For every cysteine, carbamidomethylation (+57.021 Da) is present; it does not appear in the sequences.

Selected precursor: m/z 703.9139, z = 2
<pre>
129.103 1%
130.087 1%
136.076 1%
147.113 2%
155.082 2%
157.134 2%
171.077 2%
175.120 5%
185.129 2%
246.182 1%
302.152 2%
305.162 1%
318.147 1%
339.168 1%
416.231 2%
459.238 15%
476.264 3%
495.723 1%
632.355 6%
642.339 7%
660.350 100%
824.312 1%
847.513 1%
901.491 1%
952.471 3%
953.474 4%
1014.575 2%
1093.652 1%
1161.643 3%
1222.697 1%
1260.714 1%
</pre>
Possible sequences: {"ALEFVARNLFVK": "strong, 90%"}
Theoretical neutral mass: 1405.8082 Da
Precursor mass error: +3.6 ppm
Matched intensity: 11%
Cleavages seen: 7 of 11
Observed mass: 1405.813 Da
Order taken from the database: A1-L2, F4-V5, A6-N8
Interpreted peaks:
129.10  y1-H2O
130.09  y1-NH3
147.11  y1
157.13  a2
185.13  b2
246.18  y2
847.51  y7
901.49  b8
1014.58  b9
1093.65  y9
1161.64  b10
1222.70  y10
1260.71  b11

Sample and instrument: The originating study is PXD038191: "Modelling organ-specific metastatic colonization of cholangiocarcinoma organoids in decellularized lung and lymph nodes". Sample source (organism): Homo sapiens. Sample conditions: material: decellularized lung tissue. Proteolysis was carried out with trypsin. The instrument was Orbitrap Fusion Lumos, and the fragmentation method was HCD.